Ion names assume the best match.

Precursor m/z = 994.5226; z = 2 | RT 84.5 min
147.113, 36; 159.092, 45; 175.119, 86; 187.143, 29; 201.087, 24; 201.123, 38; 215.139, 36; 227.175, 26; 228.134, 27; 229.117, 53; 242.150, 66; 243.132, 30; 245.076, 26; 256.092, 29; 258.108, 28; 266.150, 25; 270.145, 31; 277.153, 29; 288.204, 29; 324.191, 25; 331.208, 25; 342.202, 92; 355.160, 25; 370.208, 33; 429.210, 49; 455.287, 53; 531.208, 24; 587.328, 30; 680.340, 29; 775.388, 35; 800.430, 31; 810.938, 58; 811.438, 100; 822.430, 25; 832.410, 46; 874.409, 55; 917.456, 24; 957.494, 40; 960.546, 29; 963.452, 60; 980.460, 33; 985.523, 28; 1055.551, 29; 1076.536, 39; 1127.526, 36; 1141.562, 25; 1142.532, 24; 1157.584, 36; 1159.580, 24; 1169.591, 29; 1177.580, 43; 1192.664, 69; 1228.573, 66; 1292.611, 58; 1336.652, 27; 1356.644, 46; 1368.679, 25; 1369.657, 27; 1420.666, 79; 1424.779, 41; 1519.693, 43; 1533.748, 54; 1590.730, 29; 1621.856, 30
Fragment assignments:
y1 +R: 175.119
y3 +GV: 331.208
y6 +GAQ: 587.328
y8 +NM: 832.410
y9 +M: 963.452
y10 +L: 1076.536
y11 +T: 1177.580
y12 +D: 1292.611
y13 +Q: 1420.666
y14 +I: 1533.748
b2 +EV: 229.117
b3 +L: 342.202
b4 +L: 455.287
y11-H2O: 1159.580
b3-H2O: 324.191
a2: 201.123
parent-H2O++: 985.523
Peptide call: EVLLIQDTLMNMGAQGVR
Chance of being right: 0.99
Molecular formula: C84H146N24O27S2
Explained intensity: 33%
Bond coverage: 12 of 17
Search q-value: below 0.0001
Source protein: Caprin-1 dimerization domain-containing protein (A0A7M7Q8K7)
Species: Nasonia vitripennis
Precursor neutral mass: 1987.031 Da
Order taken from the database: E1-V2, N11-M12, G13-Q15, G16-V17

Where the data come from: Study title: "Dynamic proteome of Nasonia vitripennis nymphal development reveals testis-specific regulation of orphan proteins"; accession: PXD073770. The sample is from Nasonia vitripennis. The proteins had been digested by trypsin. Recorded on Q Exactive HF.